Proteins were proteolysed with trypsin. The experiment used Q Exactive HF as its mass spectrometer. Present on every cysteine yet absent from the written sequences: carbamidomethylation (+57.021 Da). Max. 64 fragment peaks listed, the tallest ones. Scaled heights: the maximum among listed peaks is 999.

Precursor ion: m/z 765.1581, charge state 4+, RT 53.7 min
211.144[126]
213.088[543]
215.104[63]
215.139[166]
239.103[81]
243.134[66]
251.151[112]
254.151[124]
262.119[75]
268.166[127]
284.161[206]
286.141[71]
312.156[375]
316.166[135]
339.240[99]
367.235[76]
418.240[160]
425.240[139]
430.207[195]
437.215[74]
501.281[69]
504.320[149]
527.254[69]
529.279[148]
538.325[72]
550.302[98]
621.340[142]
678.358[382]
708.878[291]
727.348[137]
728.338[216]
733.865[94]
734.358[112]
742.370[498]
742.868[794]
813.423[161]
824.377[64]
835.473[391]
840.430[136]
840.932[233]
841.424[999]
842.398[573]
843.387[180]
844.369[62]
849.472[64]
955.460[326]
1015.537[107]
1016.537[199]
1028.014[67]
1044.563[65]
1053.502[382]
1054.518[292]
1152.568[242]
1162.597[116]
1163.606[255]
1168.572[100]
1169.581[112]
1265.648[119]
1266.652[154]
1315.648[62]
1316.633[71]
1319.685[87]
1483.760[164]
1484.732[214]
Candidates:
- HIADLAGYPDVLLPVPAFNVIN[+0.9840]GGSHAGNK | fairly confident, 90%
- HIADLAGYPDVLLPVPAFNVINGGSHAGN[+0.9840]K | doubtful, 5%
Localization is not certain.
Modifications: deamidation on N22
Formula: C139H213N37O41
Mass error: +10.2 ppm
What each peak is (first sequence): y8 = 727.348, y10 = 955.460, y11 = 1054.518, y12 = 1168.572, y13 = 1315.648, y15^2+ = 742.370, y17^2+ = 840.430, b2 = 251.151, b4 = 437.215, b5 = 550.302, b6 = 621.340, b7 = 678.358, b8 = 841.424, b10 = 1053.502, b10^2+ = 527.254, b11 = 1152.568, b12 = 1265.648, b25^2+ = 1266.652, a8 = 813.423, int VPA = 268.166, int IN[+0.9840]G = 286.141, int PDV = 312.156, int PAF = 316.166, int PDVL = 425.240, int PAFN = 430.207, int PAFNV = 529.279, int PDVLL = 538.325, y15^2+ isotope = 742.868, y17^2+ isotope = 840.932, y12 isotope = 1169.581